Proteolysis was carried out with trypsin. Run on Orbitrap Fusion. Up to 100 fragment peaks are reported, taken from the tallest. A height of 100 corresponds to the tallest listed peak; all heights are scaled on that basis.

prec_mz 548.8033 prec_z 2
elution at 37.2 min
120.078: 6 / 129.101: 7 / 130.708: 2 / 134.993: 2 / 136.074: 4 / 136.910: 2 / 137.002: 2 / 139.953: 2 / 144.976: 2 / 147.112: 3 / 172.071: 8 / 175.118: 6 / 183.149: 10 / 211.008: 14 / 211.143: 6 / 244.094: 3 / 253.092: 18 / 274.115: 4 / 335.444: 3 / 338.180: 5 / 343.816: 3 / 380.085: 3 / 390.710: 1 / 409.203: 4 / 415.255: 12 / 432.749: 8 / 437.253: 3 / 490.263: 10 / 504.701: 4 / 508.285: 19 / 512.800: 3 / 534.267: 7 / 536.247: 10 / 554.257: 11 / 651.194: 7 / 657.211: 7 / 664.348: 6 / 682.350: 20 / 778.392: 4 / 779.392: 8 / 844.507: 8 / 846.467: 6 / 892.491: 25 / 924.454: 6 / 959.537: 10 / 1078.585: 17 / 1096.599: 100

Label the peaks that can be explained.
* 415.255 = y4
* 844.507 = y8
* 959.537 = y9
* 253.092 = b2
* 554.257 = b5
* 682.350 = b6
* 779.392 = b7
* 892.491 = b8
* 490.263 = b9^2+
* 536.247 = b5-H2O
* 664.348 = b6-H2O
* 1096.599 = prec

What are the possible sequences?
HDTSLKPISV
Conf.: firm, 99%

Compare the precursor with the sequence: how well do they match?
A theoretical m/z of 548.8035 puts the error at -0.3 ppm.

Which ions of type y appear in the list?
y4, y8 and y9.

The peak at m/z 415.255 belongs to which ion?
It is y4 at m/z 415.255: the last 4 residues (PISV), charge 1+.